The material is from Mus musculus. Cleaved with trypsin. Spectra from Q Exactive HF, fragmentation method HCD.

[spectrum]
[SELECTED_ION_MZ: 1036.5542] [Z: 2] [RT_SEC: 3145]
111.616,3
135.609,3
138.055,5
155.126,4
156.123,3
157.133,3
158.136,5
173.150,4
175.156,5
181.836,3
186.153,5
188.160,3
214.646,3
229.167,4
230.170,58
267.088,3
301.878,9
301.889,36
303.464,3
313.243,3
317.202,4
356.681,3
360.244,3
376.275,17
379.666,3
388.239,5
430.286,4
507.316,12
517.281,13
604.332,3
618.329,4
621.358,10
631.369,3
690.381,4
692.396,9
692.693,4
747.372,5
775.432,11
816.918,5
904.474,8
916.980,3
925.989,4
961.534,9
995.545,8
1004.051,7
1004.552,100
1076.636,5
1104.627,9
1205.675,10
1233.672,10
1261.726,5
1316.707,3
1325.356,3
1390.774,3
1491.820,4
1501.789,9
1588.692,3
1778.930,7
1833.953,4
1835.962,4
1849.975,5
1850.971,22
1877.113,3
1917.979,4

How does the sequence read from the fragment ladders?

Precursor (2+) at m/z 1036.5542: neutral mass 2071.094 Da.

Reading the y ions from the C-terminus, with water plus a proton (19.018) as the start:
y1 376.275: +357.257 = K(+229.16)
y2 507.316: +131.041 = M
y3 621.358: +114.042 = N
y4 692.396: +71.038 = A
Mass difference, last y ion to MH+: 1379.71 = residues not identified by this step

b ladder, starting at 1.007 for a proton, read from the N-terminus:
b1 317.202: +316.195 = S with the terminal +229.16
b2 388.239: +71.037 = A
b3 517.281: +129.042 = E
b4 618.329: +101.048 = T
b5 747.372: +129.043 = E
b6 1104.627: +357.255 = K(+229.16)
b7 1233.672: +129.045 = E

b 1233.672 plus y 692.396 differs from the neutral mass plus two protons by 147.04 = M(+15.99)

[TMT6plex]-SAETEK[TMT6plex]EM[Oxidation]ANMK[TMT6plex], calculated mass 2071.090 Da, is the peptide that was matched.

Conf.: 99%
Marked peaks:
1004.552 → precursor-64^2
230.170 → intact tag
376.275 → y1
517.281 → b3
507.316 → y2
775.432 → y5-64
1233.672 → b7
621.358 → y3
1205.675 → a7
1501.789 → b10-64
692.396 → y4
1104.627 → b6
904.474 → y6-64
1261.726 → y7-64
388.239 → b2
1076.636 → a6
747.372 → b5
317.202 → b1
618.329 → b4
1491.820 → y9-64
1316.707 → b8-64
360.244 → a2
1390.774 → y8-64
604.332 → y3-17